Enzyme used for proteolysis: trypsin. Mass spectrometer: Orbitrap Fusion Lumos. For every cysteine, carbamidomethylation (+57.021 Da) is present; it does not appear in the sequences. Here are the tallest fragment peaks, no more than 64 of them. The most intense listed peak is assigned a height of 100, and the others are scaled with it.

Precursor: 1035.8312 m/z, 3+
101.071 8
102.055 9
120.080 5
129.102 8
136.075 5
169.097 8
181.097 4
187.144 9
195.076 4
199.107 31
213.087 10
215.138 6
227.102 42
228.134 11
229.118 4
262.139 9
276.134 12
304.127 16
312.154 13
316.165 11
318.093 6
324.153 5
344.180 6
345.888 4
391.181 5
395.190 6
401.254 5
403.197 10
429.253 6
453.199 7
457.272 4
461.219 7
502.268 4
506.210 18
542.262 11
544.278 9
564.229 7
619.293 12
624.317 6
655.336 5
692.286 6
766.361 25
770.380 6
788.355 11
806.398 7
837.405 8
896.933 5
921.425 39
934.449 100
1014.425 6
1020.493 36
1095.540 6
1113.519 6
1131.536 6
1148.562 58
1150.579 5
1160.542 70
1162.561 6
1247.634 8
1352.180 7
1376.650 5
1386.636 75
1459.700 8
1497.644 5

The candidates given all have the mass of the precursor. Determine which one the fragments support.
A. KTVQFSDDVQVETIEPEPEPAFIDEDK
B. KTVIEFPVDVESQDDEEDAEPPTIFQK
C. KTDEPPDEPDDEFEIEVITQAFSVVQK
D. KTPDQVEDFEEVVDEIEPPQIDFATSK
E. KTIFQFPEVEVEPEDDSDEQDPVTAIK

Select A (KTVQFSDDVQVETIEPEPEPAFIDEDK).

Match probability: 0.99
Fragment ions: y2 (262.139); y3 (391.181); y4 (506.210); y5 (619.293); y6 (766.361); y7 (837.405); y8 (934.449); y10 (1160.542); y12 (1386.636); b4 (457.272); b7 (806.398); b8 (921.425); b8²⁺ (461.219); b9 (1020.493); b10 (1148.562); b11 (1247.634); b11²⁺ (624.317); b12 (1376.650); y1-H2O (129.102); b7-NH3²⁺ (395.190); b10-NH3 (1131.536); b13-H2O (1459.700); internal PA (169.097); internal TI-CO (187.144); internal EP-CO (199.107); internal TI (215.138); internal EP (227.102); internal VQ (228.134); internal VE (229.118); internal QF (276.134); internal PAF (316.165); internal SDD (318.093); internal PEP (324.153); internal ETI (344.180); internal EPEP (453.199); internal PEPAF (542.262); internal PAFID (544.278); immonium Q (101.071); immonium E (102.055); immonium F (120.080)